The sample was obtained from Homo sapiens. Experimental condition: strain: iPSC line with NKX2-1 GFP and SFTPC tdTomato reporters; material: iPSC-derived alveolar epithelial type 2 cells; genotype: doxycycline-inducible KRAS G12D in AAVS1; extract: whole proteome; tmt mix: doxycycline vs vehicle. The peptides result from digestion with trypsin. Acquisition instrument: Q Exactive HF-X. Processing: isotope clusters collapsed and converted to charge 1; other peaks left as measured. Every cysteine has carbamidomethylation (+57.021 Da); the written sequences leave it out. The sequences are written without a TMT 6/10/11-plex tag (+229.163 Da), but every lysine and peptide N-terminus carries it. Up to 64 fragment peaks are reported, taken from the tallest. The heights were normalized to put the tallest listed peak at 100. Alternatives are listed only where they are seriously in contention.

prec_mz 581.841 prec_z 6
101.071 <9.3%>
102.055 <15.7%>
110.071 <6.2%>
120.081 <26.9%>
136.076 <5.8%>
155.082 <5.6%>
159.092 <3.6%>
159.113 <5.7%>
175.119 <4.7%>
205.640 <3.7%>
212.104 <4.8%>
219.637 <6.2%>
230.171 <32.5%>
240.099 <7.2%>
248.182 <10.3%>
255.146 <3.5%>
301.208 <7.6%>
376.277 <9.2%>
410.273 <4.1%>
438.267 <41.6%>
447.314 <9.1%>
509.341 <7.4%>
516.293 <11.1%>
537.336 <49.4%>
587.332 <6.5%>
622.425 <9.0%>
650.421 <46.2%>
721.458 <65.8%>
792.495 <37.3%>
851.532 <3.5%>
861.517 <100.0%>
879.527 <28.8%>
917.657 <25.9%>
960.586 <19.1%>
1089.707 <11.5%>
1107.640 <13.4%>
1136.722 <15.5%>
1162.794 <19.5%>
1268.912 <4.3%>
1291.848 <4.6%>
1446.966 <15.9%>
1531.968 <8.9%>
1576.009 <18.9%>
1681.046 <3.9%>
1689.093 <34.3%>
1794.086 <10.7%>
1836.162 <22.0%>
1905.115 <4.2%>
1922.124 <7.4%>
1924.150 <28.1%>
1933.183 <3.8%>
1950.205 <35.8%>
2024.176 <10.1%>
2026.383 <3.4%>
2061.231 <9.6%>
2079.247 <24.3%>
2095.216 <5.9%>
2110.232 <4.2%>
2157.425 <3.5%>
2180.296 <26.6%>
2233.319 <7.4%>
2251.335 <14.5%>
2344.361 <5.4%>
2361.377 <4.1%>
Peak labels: imm(Q) at 101.071, imm(E) at 102.055, imm(H) at 110.071, imm(F) at 120.081, b2^2+ at 219.637, whole tag at 230.171, b1 at 301.208, y1 at 376.277, a2 at 410.273, b2 at 438.267, y2 at 447.314, a3 at 509.341, b3 at 537.336, a4 at 622.425, b4 at 650.421, b5 at 721.458, b6 at 792.495, a7 at 851.532, b7-H2O at 861.517, b7 at 879.527, y4 at 917.657, b8-H2O at 960.586, y6 at 1089.707, b9 at 1107.640, y7 at 1446.966, y8 at 1576.009, y9 at 1689.093, y10 at 1836.162, y11-NH3 at 1933.183, y11 at 1950.205, y12-H2O at 2061.231, y12 at 2079.247, y13 at 2180.296, y14-H2O at 2233.319, y14 at 2251.335, y15-H2O at 2361.377
Top candidate: AHVLAASVEQATENFLEKGDKIAK - high, 99%
PTMs: only the fixed ones | Theoretical neutral mass: 3485.0065 Da | Matched intensity: 79% | Bonds covered: 20 of 23 | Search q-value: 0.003 | Protein: Catenin alpha-1 (CTNNA1, P35221) | Position in protein: 58-81 | Precursor neutral mass: 3485.002 Da | Residues whose order the peaks leave open: V8-E9, G19-D20, K21-I22